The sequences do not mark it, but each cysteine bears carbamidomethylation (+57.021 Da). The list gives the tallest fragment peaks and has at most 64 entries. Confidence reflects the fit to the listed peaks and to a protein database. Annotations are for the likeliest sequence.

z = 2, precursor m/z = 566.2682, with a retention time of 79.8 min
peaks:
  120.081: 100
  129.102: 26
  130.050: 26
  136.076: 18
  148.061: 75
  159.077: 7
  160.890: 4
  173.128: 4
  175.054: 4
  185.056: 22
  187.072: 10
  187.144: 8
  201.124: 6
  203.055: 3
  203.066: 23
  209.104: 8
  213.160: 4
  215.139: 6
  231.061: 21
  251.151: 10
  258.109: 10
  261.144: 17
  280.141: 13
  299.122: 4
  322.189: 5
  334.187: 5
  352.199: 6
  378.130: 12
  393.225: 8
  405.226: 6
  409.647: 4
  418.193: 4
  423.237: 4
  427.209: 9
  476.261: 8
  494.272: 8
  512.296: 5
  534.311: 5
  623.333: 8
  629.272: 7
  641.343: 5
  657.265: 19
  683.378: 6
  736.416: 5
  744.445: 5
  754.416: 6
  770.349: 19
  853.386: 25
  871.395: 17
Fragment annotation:
148.061  y1 +E
261.144  y2 +L
683.378  y6
754.416  y7 +A
231.061  b2 +DD
378.130  b3 +F
657.265  b6 +AAH
770.349  b7 +L
871.395  b8 +T
130.050  y1-H2O
853.386  b8-H2O
203.066  a2
629.272  a6
187.144  int. LT-CO
209.104  int. AH
215.139  int. LT
251.151  int. HL
280.141  int. AAH
322.189  int. AHL
334.187  int. HLT-H2O
352.199  int. HLT
393.225  int. AAHL
423.237  int. AHLT
427.209  int. FAAH
120.081  immonium F
Best match: DDFAAHLTLE [99%]
PTMs: none
Matched intensity: 71%
Cleavages seen: 7 of 9
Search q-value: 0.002
Precursor neutral mass: 1130.522 Da
Specificity: one end was not made by the enzyme
Order not shown by the fragments: A5-H6

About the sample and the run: The proteins underwent Asp-N digestion. Spectra from Orbitrap Exploris 480, fragmentation method HCD.